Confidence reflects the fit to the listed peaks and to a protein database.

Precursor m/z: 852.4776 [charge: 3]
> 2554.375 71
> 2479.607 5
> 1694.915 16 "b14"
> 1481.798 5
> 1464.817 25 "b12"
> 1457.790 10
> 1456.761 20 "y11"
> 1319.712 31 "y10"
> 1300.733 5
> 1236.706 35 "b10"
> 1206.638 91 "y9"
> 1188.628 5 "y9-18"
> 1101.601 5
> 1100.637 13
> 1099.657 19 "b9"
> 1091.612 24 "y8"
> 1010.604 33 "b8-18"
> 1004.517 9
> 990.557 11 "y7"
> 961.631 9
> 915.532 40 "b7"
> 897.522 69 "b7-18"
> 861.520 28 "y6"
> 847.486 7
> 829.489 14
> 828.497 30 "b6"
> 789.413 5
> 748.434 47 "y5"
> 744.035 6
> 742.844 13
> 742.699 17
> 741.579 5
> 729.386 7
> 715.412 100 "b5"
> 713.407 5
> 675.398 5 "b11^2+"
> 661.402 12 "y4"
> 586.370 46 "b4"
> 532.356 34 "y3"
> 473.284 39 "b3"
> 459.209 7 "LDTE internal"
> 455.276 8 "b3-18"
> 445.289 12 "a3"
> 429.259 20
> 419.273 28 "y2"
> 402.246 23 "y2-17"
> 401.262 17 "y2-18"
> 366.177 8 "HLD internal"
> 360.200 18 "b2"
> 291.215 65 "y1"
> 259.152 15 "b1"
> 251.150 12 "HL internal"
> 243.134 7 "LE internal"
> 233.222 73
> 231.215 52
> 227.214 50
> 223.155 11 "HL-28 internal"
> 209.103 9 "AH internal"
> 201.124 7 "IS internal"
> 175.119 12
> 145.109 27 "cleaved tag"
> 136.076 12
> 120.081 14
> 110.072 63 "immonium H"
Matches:
* (itraq4)-NTLLEISIAHLDTELSEIQK(itraq4) (confidence 0.99)
Elemental formula: C107[13C]6H191N27[15N]2O37; Calculated monoisotopic mass: 2554.4098 Da; Error: +0.5 ppm; Bond coverage: 18 of 19; Observed mass: 2554.411 Da

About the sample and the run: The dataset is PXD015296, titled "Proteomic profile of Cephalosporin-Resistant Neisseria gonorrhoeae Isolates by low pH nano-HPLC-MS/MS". The sample was obtained from Neisseria gonorrhoeae. Conditions of this sample: material: cells; medium: GC agar; time: 20 h growth; extract: whole-cell lysate, tryptic peptides; itraq channels: reference strain ATCC 49226 (114) and three cephalosporin-resistant clinical isolates (115, 116, 117). Digestion was done with trypsin. Spectra from Q Exactive.